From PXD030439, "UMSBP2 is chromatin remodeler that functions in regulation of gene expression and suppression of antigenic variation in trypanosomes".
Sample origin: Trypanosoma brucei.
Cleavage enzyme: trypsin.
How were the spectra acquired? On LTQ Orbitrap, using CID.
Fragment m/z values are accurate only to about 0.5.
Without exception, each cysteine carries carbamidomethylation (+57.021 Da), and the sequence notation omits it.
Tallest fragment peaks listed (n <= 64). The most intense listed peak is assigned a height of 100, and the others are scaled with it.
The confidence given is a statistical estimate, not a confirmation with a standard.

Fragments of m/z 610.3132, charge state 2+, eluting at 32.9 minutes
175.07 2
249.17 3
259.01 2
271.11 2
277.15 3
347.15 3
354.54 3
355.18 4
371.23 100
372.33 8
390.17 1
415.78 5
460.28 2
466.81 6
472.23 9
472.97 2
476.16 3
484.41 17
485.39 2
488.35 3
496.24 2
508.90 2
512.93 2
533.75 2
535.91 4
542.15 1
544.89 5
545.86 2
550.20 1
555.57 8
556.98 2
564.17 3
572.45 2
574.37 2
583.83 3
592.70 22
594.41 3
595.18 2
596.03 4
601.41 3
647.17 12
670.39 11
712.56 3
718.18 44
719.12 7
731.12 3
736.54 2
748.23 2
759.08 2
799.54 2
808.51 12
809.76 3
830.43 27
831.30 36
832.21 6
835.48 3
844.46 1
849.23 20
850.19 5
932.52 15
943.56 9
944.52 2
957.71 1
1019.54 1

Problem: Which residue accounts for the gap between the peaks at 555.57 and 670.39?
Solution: A residue mass of 115.03, that of aspartate (D), matches the observed gap of 114.82.

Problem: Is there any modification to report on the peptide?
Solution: No, none to report.

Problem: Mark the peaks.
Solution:
371.23	y3
718.18	b6-H2O
831.30	b7-H2O
830.43	y7
849.23	b7
484.41	y4
647.17	b5-H2O
670.39	y6
472.23	y8++
943.56	y8
555.57	y5
719.12	b6-H2O iso1
832.21	b7-H2O iso1
415.78	y7++
850.19	b7 iso1
277.15	b2
601.41	p-H2O++
249.17	a2
259.01	b2-H2O
175.07	y1
485.39	y4 iso1
944.52	y8 iso1

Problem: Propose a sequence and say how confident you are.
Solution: EFICDALPVR (almost certain, 99%)

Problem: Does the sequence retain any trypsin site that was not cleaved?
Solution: No site was missed.